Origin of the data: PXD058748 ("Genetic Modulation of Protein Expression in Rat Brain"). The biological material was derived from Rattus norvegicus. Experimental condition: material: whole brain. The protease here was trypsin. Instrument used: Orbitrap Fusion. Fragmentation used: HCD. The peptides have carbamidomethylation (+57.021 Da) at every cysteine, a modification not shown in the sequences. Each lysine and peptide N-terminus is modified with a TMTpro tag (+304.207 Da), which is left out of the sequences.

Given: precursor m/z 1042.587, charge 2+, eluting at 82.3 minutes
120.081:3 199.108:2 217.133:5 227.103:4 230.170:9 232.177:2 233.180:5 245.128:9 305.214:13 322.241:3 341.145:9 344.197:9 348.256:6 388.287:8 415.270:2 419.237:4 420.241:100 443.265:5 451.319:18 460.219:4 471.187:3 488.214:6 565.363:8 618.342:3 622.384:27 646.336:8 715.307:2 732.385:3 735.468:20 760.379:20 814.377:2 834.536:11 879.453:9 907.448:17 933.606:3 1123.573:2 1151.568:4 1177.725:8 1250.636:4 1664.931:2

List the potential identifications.
#1 DPENFPFVVLGNK: 0.99

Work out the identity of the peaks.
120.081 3 immonium F
199.108 2 internal PE-CO
217.133 5 internal FP-CO
227.103 4 internal PE
230.170 9 n/a
232.177 2 n/a
233.180 5 n/a
245.128 9 internal FP
305.214 13 intact tag
322.241 3 n/a
341.145 9 internal PEN
344.197 9 internal PFV
348.256 6 n/a
388.287 8 n/a
415.270 2 n/a
419.237 4 n/a
420.241 100 b1
443.265 5 internal PFVV
451.319 18 y1
460.219 4 n/a
471.187 3 n/a
488.214 6 internal PENF
565.363 8 y2
618.342 3 a3
622.384 27 y3
646.336 8 b3
715.307 2 n/a
732.385 3 a4
735.468 20 y4
760.379 20 b4
814.377 2 n/a
834.536 11 y5
879.453 9 a5
907.448 17 b5
933.606 3 y6
1123.573 2 a7
1151.568 4 b7
1177.725 8 y8
1250.636 4 b8
1664.931 2 y12

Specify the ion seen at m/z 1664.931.
The signal at m/z 1664.931 is annotated y12: the last 12 residues (PENFPFVVLGNK), charge 1+.

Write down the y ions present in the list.
y1, y2, y3, y4, y5, y6, y8 and y12.

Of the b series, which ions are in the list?
b1, b3, b4, b5, b7 and b8.